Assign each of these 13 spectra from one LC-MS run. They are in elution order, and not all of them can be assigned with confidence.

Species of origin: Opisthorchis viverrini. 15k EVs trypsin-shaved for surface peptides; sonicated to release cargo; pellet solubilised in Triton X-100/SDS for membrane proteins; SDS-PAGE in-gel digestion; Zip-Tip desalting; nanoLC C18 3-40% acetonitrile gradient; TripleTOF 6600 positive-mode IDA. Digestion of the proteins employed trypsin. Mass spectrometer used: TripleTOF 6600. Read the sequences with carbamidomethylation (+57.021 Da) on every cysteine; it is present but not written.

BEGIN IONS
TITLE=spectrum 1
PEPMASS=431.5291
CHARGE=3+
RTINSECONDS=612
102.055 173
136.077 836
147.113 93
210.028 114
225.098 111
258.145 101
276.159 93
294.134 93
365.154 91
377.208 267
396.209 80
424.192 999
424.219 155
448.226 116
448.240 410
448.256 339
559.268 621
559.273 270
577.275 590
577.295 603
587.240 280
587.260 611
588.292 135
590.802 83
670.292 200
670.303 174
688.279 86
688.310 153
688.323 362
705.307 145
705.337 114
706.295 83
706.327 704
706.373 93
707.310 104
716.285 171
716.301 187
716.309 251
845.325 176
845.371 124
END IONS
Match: SHQAYEEATEK - 99%
Mods: none; Explained intensity: 61%; From protein: 14-3-3 domain-containing protein (T265_06616, A0A074ZFH9); Stretches of unproven order: S1-H2, Q3-A4
Peak assignments: imm. E = 102.055; imm. Y = 136.077; y1 = 147.113; b2 = 225.098; y2-H2O = 258.145; y2 = 276.159; b5^2 = 294.134; y3 = 377.208; b4 = 424.192; y4 = 448.240; a5 = 559.268; y5-H2O = 559.273; y5 = 577.275; b5 = 587.260; y6-H2O = 688.310; y6 = 706.327; b6 = 716.301

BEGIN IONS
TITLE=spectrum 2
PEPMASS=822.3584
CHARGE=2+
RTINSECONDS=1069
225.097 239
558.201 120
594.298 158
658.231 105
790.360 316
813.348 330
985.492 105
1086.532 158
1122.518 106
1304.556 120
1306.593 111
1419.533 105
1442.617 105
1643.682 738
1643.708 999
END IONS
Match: HSDM[+15.9949]ATYGENLAYR - 60%
Peak assignments: b2 = 225.097; b5 = 558.201; p-CH4SO^2 = 790.360; p-H2O^2 = 813.348; y8 = 985.492; y9 = 1086.532; p = 1643.708

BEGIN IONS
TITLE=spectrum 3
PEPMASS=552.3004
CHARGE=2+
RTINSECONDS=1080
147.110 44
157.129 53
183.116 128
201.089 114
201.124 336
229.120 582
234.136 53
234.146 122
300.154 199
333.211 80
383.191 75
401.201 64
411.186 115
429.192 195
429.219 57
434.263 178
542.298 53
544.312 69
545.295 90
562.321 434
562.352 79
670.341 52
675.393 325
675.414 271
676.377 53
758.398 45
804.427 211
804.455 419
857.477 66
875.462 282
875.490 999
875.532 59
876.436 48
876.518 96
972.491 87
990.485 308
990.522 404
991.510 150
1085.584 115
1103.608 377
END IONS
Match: LDAEIQTVSK - 99%
Mods: none; Explained intensity: 66%; Stretches of unproven order: none
Peak assignments: y1 = 147.110; internal-AE = 201.089; a2 = 201.124; b2 = 229.120; y2 = 234.146; b3 = 300.154; y3 = 333.211; b4-H2O = 411.186; b4 = 429.192; y4 = 434.263; y5-H2O = 544.312; y5-NH3 = 545.295; y5 = 562.321; b6 = 670.341; y6 = 675.393; y7 = 804.455; y8-H2O = 857.477; y8 = 875.490; y9-H2O = 972.491; y9 = 990.522

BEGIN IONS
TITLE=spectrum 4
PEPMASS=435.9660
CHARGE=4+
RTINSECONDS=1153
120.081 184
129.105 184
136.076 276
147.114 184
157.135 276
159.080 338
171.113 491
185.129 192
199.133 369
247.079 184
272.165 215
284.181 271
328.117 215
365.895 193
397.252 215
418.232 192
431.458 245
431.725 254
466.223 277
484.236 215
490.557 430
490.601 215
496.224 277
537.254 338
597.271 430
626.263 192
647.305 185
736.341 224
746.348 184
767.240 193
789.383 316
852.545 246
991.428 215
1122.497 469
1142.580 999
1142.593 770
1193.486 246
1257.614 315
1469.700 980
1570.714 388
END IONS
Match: IGTPDDPEKFEDIHK - 90%
Mods: none; Explained intensity: 42%; From protein: L-lactate dehydrogenase (T265_09045, A0A075A688); Stretches of unproven order: I1-G2, P4-D5, P7-D12, I13-H14
Peak assignments: imm. F = 120.081; y1 = 147.114; b2 = 171.113; y3^2 = 199.133; b3 = 272.165; internal-PDD = 328.117; y3 = 397.252; p-H2O^4 = 431.458; b5-H2O = 466.223; b5 = 484.236; y9 = 1142.580; y10 = 1257.614; y12 = 1469.700; y13 = 1570.714

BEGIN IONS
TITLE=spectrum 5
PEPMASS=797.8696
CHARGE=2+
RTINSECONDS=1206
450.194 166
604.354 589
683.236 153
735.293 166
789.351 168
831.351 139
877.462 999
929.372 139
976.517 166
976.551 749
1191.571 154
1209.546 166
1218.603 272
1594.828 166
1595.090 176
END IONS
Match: CSENQVCLVTGATR - 60%
Peak assignments: p-NH3^2 = 789.351; y8 = 877.462; y9 = 976.517; y11 = 1218.603

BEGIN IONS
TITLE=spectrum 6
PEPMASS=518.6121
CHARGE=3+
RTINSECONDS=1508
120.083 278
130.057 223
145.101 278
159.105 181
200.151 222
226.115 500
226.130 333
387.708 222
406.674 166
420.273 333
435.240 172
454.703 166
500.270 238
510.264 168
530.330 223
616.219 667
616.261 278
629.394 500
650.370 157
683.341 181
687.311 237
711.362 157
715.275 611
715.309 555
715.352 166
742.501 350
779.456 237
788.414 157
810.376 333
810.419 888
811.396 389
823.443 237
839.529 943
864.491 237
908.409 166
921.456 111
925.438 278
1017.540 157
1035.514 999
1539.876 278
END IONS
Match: HFCGNVPIVLVGNK - 90%
Mods: only the fixed ones; Explained intensity: 33%; Stretches of unproven order: H1-N5, L10-K14
Peak assignments: imm. F = 120.083; b7^2 = 406.674; y8^2 = 420.273; b8-NH3^2 = 454.703; y5 = 530.330; b5 = 616.219; y6 = 629.394; b6 = 715.309; y8 = 839.529; b8-NH3 = 908.409; b8 = 925.438

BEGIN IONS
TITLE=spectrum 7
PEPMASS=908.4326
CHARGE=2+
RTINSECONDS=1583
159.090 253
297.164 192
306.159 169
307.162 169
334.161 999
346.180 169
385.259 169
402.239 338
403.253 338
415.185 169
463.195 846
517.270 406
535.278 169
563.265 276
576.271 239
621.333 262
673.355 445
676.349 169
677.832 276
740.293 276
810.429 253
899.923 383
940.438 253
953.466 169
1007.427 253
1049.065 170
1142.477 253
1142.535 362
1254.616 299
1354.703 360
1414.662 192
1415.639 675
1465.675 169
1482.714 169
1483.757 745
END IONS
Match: FWEVISDEHGVDPTGK - 90%
Mods: none; Explained intensity: 47%; Stretches of unproven order: F1-W2, I5-E8, G10-V11, P13-K16
Peak assignments: imm. W = 159.090; a2 = 306.159; b2 = 334.161; y4 = 402.239; b3 = 463.195; y5 = 517.270; b9-H2O^2 = 563.265; y7 = 673.355; y8 = 810.429; p-NH3^2 = 899.923; y12 = 1254.616; b12 = 1414.662; y14-NH3 = 1465.675; y14 = 1482.714

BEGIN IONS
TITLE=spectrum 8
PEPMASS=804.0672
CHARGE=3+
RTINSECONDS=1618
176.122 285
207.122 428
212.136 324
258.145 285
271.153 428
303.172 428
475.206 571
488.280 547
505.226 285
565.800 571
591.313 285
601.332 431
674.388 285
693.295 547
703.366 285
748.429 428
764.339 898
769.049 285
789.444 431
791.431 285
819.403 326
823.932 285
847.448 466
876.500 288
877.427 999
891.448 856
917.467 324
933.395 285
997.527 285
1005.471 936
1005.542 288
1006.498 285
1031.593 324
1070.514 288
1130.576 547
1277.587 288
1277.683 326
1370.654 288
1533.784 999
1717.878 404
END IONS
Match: NRPPPDITPAAFQQIAAM[+15.9949]GDQR - 90%
Mods: oxidation on M18; Explained intensity: 46%; Stretches of unproven order: N1-R2, P3-A11, A17-D20, Q21-R22
Peak assignments: b2 = 271.153; y2 = 303.172; b11^2 = 565.800; y6 = 693.295; b13^2 = 703.366; y7 = 764.339; b15^2 = 823.932; y8 = 877.427; y9 = 1005.471; y20^2 = 1070.514; b11 = 1130.576; b12 = 1277.683; b14 = 1533.784; b16 = 1717.878

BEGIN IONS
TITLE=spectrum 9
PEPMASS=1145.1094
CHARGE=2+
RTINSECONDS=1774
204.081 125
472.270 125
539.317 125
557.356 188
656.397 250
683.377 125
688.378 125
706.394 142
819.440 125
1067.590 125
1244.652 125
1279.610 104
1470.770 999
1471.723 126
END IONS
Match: LTGVTLAYPEVTQSEVGQLQR - 60%
Peak assignments: b5 = 472.270; b7 = 656.397; y6-NH3 = 683.377; y11 = 1244.652; y13 = 1470.770

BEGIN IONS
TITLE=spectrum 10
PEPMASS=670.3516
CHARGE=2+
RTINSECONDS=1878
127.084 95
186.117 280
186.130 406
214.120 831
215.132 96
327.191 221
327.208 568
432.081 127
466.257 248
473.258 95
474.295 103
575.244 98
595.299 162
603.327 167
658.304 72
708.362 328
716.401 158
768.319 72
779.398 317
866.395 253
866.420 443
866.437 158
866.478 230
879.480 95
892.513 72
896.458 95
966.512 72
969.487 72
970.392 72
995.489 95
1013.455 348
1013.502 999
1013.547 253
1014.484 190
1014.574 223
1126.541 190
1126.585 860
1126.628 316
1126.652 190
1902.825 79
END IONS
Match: NVIFSALEAGYR - 90%
Mods: none; Explained intensity: 43%; Stretches of unproven order: N1-V2, L7-R12
Peak assignments: b2 = 214.120; b3 = 327.208; y6 = 708.362; y7 = 779.398; y8 = 866.437; y9-H2O = 995.489; y9 = 1013.502; y10 = 1126.585

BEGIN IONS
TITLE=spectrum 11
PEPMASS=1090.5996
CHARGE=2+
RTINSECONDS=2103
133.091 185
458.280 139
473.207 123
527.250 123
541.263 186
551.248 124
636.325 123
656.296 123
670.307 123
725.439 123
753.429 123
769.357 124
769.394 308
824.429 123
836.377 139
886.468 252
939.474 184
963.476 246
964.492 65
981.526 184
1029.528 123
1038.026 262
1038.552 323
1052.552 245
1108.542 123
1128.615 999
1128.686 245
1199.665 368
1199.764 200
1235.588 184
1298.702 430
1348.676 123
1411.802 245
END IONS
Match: IDPNTEVLVAPPSLYLPSVR - 90%
Mods: none; Explained intensity: 19%; Stretches of unproven order: I1-T5, V7-V9, P11-L16, P17-R20
Peak assignments: y4 = 458.280; b5 = 541.263; b6 = 670.307; b9-NH3 = 964.492; b9 = 981.526; b10 = 1052.552; y11 = 1199.665

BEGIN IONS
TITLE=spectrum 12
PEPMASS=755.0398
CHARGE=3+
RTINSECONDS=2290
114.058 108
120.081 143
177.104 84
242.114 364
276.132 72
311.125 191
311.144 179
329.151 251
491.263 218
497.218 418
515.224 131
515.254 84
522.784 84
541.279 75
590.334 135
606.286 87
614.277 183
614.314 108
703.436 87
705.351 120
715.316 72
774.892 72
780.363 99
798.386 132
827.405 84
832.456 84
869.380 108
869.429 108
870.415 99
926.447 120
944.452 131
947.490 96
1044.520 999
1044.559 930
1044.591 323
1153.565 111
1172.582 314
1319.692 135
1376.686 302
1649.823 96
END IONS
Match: [+42.0106]-AQSWVTTAGFQPDELVCIAK - 99%
Mods: acetylation on the N-terminus; Explained intensity: 58%; Stretches of unproven order: A1-Q2, T7-A8, E14-L15, C17-K20
Peak assignments: imm. F = 120.081; b2 = 242.114; b3 = 329.151; y4 = 491.263; b4-H2O = 497.218; b4 = 515.224; y9^2 = 522.784; y5 = 590.334; y14^2 = 774.892; b7-H2O = 798.386; y7 = 832.456; b8-H2O = 869.429; b8-NH3 = 870.415; b9-H2O = 926.447; b9 = 944.452; y8 = 947.490; y9 = 1044.559; y10 = 1172.582; y11 = 1319.692; y12 = 1376.686; y15 = 1649.823

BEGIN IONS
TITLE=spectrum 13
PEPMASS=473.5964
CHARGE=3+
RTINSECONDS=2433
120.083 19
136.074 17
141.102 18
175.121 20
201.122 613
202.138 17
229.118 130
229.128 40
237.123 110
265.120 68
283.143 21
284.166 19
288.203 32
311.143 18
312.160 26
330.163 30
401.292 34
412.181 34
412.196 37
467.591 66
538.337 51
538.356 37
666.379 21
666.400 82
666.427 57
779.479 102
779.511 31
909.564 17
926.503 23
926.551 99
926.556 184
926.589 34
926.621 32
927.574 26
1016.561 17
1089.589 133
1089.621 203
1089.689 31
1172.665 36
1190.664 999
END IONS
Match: DITYFIQHLLR - 99%
Mods: none; Explained intensity: 79%; Stretches of unproven order: D1-I2
Peak assignments: imm. F = 120.083; imm. Y = 136.074; y1 = 175.121; a2 = 201.122; b2 = 229.118; internal-TY-CO = 237.123; internal-TY = 265.120; y2 = 288.203; b3-H2O = 312.160; b3 = 330.163; y3 = 401.292; p-H2O^3 = 467.591; y4 = 538.337; y5 = 666.400; y6 = 779.479; y7 = 926.556; y8 = 1089.621; y9-H2O = 1172.665; y9 = 1190.664